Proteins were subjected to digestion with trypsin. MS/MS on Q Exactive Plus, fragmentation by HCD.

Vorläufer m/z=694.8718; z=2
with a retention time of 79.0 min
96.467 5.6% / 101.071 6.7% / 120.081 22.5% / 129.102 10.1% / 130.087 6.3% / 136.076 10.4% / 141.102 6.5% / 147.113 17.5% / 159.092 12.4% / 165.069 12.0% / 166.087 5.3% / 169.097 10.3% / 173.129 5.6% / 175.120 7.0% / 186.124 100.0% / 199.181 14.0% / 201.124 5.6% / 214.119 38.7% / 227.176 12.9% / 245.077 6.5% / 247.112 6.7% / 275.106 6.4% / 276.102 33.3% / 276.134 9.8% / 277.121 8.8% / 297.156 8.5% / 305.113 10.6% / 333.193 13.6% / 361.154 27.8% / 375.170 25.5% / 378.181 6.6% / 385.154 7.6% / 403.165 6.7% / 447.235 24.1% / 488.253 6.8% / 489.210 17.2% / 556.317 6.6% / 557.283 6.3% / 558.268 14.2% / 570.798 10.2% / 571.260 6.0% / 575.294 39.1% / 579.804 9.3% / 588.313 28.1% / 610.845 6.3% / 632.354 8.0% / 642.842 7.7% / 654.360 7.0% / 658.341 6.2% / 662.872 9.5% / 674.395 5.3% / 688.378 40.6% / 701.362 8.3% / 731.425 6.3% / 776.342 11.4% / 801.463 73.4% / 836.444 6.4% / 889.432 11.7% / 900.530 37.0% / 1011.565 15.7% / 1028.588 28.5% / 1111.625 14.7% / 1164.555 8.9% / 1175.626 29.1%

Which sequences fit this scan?
1) NVM[+15.9949]QVLIQNWK | 99%

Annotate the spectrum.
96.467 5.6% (n/a) / 101.071 6.7% (imm. Q) / 120.081 22.5% (n/a) / 129.102 10.1% (y1-H2O) / 130.087 6.3% (y1-NH3) / 136.076 10.4% (n/a) / 141.102 6.5% (n/a) / 147.113 17.5% (y1) / 159.092 12.4% (imm. W) / 165.069 12.0% (n/a) / 166.087 5.3% (n/a) / 169.097 10.3% (n/a) / 173.129 5.6% (n/a) / 175.120 7.0% (n/a) / 186.124 100.0% (a2) / 199.181 14.0% (int. LI-CO) / 201.124 5.6% (n/a) / 214.119 38.7% (b2) / 227.176 12.9% (int. LI) / 245.077 6.5% (n/a) / 247.112 6.7% (int. VM[+15.9949]) / 275.106 6.4% (n/a) / 276.102 33.3% (int. M[+15.9949]Q) / 276.134 9.8% (n/a) / 277.121 8.8% (n/a) / 297.156 8.5% (b3-CH4SO) / 305.113 10.6% (n/a) / 333.193 13.6% (y2) / 361.154 27.8% (b3) / 375.170 25.5% (int. VM[+15.9949]Q) / 378.181 6.6% (n/a) / 385.154 7.6% (n/a) / 403.165 6.7% (n/a) / 447.235 24.1% (y3) / 488.253 6.8% (int. M[+15.9949]QVL) / 489.210 17.2% (b4) / 556.317 6.6% (y9-CH4SO++) / 557.283 6.3% (y4-H2O) / 558.268 14.2% (y4-NH3) / 570.798 10.2% (n/a) / 571.260 6.0% (b5-NH3) / 575.294 39.1% (y4) / 579.804 9.3% (y9-NH3++) / 588.313 28.1% (y9++) / 610.845 6.3% (n/a) / 632.354 8.0% (n/a) / 642.842 7.7% (n/a) / 654.360 7.0% (n/a) / 658.341 6.2% (n/a) / 662.872 9.5% (p-CH4SO++) / 674.395 5.3% (n/a) / 688.378 40.6% (y5) / 701.362 8.3% (b6) / 731.425 6.3% (n/a) / 776.342 11.4% (n/a) / 801.463 73.4% (y6) / 836.444 6.4% (n/a) / 889.432 11.7% (n/a) / 900.530 37.0% (y7) / 1011.565 15.7% (y8-NH3) / 1028.588 28.5% (y8) / 1111.625 14.7% (y9-CH4SO) / 1164.555 8.9% (n/a) / 1175.626 29.1% (y9)